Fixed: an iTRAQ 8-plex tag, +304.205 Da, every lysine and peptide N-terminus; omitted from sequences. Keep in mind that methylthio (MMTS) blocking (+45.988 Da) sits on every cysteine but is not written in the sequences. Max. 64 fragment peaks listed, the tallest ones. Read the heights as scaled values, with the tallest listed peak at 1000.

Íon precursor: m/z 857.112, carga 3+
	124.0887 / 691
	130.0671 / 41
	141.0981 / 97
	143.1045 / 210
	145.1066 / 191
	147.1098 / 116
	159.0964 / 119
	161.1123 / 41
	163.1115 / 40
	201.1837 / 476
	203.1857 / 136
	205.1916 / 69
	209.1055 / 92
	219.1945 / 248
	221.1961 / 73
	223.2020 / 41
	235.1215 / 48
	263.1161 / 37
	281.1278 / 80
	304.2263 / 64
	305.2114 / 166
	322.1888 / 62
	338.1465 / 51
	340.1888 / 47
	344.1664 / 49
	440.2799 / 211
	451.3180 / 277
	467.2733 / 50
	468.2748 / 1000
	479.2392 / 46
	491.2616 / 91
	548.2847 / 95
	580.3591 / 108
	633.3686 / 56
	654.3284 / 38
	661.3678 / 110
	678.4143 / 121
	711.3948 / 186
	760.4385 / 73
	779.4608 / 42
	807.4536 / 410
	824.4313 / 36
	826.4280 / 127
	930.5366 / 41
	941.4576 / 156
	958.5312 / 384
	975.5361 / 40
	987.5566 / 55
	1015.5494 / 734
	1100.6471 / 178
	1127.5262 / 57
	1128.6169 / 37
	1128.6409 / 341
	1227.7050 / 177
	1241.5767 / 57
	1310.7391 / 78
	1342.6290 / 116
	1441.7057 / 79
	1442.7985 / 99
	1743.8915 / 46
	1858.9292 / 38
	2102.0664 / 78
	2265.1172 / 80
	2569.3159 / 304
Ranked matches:
1. YPIEHGIITNWDDMEK (prob. 99%)
Modifications: only the fixed ones; Elemental formula: C102[13C]14H177N27[15N]2O34S; Calculated monoisotopic mass: 2568.3144 Da; Matched intensity: 41%; Bond coverage: 11 of 15; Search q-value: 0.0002; Measured neutral mass: 2568.314 Da
Peak identities: 468.2748 -> b1+ | 807.4536 -> b4+ | 2569.3159 -> prec+ | 451.3180 -> y1+ | 440.2799 -> a1+ | 711.3948 -> y3+ | 1227.7050 -> b8+ | 305.2114 -> intact tag | 941.4576 -> y5+ | 826.4280 -> y4+ | 678.4143 -> b3+ | 1342.6290 -> y8+ | 580.3591 -> y2+ | 1442.7985 -> b10+ | 1310.7391 -> b9-H2O+ | 2102.0664 -> y15+ | 1241.5767 -> y7+ | 1127.5262 -> y6+ | 340.1888 -> internal PIE | 1743.8915 -> b12+ | 779.4608 -> a4+ | 1858.9292 -> b13+

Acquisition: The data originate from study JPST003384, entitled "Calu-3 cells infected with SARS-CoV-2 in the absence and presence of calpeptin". Taxonomy: Homo sapiens. Enzymatic digestion was performed using trypsin. Spectra from TripleTOF 5600.